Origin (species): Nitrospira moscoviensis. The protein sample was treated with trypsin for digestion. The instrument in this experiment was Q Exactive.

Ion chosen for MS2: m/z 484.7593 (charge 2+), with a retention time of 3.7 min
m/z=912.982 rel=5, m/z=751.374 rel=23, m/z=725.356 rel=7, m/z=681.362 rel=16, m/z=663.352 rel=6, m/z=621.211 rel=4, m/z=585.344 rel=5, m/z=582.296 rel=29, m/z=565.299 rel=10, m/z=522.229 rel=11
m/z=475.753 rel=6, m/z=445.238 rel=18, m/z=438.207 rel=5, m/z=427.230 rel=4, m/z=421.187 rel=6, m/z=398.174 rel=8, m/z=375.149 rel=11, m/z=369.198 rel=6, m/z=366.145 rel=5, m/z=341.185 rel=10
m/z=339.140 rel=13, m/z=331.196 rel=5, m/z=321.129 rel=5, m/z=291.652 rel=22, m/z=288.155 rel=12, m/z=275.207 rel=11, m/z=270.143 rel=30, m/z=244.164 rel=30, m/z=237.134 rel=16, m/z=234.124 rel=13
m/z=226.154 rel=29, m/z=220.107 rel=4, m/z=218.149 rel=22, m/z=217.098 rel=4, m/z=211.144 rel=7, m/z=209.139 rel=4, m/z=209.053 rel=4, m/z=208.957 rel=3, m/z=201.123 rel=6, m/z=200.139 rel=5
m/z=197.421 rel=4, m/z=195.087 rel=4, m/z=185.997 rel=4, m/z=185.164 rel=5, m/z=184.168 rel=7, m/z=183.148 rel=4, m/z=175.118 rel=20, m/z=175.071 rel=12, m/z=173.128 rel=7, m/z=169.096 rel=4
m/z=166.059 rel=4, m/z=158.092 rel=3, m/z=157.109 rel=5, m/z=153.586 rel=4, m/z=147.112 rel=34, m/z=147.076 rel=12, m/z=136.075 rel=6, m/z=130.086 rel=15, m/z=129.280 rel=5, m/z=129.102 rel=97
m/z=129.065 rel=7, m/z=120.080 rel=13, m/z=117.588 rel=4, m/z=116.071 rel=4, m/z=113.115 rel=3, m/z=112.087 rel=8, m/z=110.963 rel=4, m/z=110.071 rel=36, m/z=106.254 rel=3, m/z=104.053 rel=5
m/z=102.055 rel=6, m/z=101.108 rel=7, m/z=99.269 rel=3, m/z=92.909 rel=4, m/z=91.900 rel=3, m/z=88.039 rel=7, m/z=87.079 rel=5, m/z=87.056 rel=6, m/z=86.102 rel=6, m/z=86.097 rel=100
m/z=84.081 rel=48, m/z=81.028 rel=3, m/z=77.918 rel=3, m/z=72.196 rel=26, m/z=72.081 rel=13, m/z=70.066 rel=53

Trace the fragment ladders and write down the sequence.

The precursor is at m/z 484.7593, its charge is 2+, and its neutral mass is 967.504 Da.

y series, reading in from the C-terminus, initial value water plus a proton (19.018):
y1 147.112: +128.094 = K
y2 244.164: +97.052 = P
y3 331.196: +87.032 = S
y? 445.238: +114.042 = a gap consistent with N, or G + G
y? 582.296: +137.058 = H
y? 681.362: +99.066 = V
What is left from the last y ion to MH+: 287.15 = a gap that could be M + R

b series, read from the N-terminus, beginning at a proton (1.007):
b2 175.071: +174.064 = a gap that could be A + C, or S + S
b3 288.155: +113.084 = L/I
b? 725.356: +437.201 = a stretch of undetermined residues
From the last b ion up to MH+ less water: 225.14 = a gap that could be K + P

These singly charged ions give only part of the sequence: {174.064}LVH{114.042}SPK. Read L as L or I.

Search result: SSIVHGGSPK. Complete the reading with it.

174.064: SS, 174.064 by calculation
114.042: GG, 114.043 by calculation
Whole peptide: calculated 967.509 Da, measured 967.504.

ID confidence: 0.99
Identified fragments:
147.11 y1
244.16 y2
331.20 y3
445.24 y5
582.30 y6
291.65 y6(2+)
681.36 y7
341.19 y7(2+)
175.07 b2
288.16 b3
725.36 b8
129.10 y1-H2O
130.09 y1-NH3
226.15 y2-H2O
427.23 y5-H2O
663.35 y7-H2O
270.14 b3-H2O
147.08 a2
475.75 p-H2O(2+)
173.13 int SI-CO
195.09 int HG
201.12 int SI
209.14 int VH-CO
237.13 int VH
339.14 int HGGS
70.07 immonium P
72.08 immonium V
84.08 immonium K-NH3
86.10 immonium L/I
101.11 immonium K
110.07 immonium H